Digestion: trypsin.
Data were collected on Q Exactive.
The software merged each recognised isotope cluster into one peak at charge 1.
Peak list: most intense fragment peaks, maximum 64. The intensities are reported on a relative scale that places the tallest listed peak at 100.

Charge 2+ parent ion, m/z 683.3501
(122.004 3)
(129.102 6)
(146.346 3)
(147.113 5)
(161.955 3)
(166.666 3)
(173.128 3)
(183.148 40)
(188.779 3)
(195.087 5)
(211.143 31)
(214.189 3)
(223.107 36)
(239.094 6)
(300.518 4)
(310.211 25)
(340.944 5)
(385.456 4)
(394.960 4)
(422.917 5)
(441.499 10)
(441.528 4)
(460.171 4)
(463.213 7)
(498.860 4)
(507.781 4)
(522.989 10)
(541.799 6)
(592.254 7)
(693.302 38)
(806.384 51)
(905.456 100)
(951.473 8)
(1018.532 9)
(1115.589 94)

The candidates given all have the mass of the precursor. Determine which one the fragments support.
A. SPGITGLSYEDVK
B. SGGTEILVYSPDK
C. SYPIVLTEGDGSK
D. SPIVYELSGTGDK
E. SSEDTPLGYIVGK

Best fit: C

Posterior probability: 0.99
Ion assignments: 129.10 y1-H2O | 147.11 y1 | 183.15 PI-CO internal | 211.14 PI internal | 223.11 a2 | 310.21 PIV internal | 463.21 y5 | 592.25 y6 | 693.30 y7 | 806.38 y8 | 905.46 y9 | 1018.53 y10 | 1115.59 y11